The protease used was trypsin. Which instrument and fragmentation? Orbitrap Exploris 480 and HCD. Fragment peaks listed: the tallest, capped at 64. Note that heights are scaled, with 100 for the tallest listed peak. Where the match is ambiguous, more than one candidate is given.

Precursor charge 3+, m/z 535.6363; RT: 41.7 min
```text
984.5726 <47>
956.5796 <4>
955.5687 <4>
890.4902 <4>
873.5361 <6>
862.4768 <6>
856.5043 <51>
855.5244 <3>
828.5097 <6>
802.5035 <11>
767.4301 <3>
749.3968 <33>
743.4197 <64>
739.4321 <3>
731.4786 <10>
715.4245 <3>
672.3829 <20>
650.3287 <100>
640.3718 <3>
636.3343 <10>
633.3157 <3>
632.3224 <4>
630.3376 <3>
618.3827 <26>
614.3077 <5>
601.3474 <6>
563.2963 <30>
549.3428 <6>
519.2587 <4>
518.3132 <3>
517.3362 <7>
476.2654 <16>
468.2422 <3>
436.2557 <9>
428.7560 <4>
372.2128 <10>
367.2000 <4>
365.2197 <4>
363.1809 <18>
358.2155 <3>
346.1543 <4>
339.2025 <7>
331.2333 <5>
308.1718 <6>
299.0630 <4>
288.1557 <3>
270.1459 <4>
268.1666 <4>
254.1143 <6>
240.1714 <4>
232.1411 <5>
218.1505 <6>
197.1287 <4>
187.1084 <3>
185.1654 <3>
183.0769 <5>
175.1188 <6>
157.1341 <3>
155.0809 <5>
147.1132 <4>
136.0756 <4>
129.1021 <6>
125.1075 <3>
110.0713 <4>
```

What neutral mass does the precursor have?
Neutral mass = 3 × (m/z − 1.00728) = 1603.887 Da.

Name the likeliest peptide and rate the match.
GIHPPVAALVSSIMGR 0.99

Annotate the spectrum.
110.0713 [immonium H], 175.1188 [y(1)], 187.1084 [int VS], 197.1287 [int PV], 232.1411 [y(2)], 268.1666 [int PVA], 270.1459 [int SSI-H2O], 288.1557 [int SSI], 308.1718 [b(3)], 339.2025 [int PVAA], 346.1543 [y(3)-NH3], 363.1809 [y(3)], 365.2197 [int PPVA], 372.2128 [b(8)²⁺], 428.7560 [b(9)²⁺], 436.2557 [int PPVAA], 476.2654 [y(4)], 549.3428 [int PPVAAL], 563.2963 [y(5)], 601.3474 [b(6)], 632.3224 [y(6)-H2O], 650.3287 [y(6)], 672.3829 [b(7)], 715.4245 [a(8)], 743.4197 [b(8)], 749.3968 [y(7)], 828.5097 [a(9)], 856.5043 [b(9)], 862.4768 [y(8)], 955.5687 [b(10)], 956.5796 [b(10) iso1]

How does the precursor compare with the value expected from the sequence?
The theoretical m/z is 535.6362, which gives an error of +0.1 ppm.

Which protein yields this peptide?
6-phosphogluconate dehydrogenase NAD-binding (Amuc_1944, B2UNP1), residues 254 to 269.

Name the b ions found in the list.
b3, b6, b7, b8, b9 and b10.

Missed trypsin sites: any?
No site was missed.